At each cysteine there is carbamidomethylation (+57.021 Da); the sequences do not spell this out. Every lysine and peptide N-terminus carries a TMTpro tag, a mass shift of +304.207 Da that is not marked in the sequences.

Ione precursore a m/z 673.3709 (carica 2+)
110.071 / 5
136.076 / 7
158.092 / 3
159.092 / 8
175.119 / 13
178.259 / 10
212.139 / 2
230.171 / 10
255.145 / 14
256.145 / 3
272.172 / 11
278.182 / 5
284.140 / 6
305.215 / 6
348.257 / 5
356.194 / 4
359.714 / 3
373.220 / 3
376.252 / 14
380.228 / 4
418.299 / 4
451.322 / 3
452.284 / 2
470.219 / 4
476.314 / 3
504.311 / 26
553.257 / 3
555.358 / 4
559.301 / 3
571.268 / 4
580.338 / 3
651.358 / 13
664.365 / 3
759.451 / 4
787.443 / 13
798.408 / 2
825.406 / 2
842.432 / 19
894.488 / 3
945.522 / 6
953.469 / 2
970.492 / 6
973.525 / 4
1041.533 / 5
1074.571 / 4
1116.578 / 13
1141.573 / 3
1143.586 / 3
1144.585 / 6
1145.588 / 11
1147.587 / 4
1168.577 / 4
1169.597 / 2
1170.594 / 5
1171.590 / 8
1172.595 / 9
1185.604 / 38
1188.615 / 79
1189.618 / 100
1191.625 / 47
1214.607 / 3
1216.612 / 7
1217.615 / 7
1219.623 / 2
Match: AQPWWTPR
Certainty: firm
Molecular formula: C58[13C]7H93N15[15N]2O14 | From protein: Aspartyl/asparaginyl beta-hydroxylase (Asph, Q8BSY0) | Location: 555-562 | Species: Mus musculus | Neutral mass: 1344.727 Da
What each peak is: 158.092: y1-NH3 | 159.092: imm. W | 175.119: y1 | 255.145: y2-NH3 | 272.172: y2 | 305.215: whole tag | 348.257: a1 | 356.194: y3-NH3 | 373.220: y3 | 376.252: b1 | 470.219: int PWW | 476.314: a2 | 504.311: b2 | 559.301: y4 | 571.268: int PWWT | 664.365: precursor-H2O(2+) | 759.451: a4 | 787.443: b4 | 825.406: y6-NH3 | 842.432: y6 | 945.522: a5 | 953.469: y7-NH3 | 970.492: y7 | 973.525: b5 | 1074.571: b6

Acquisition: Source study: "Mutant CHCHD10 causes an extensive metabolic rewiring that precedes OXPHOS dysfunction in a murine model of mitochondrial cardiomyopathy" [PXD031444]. The material is from Mus musculus. Recorded for this sample: material: heart. Proteins were cut into peptides with trypsin. The instrument in this experiment was Orbitrap Fusion Lumos; ions were fragmented by HCD.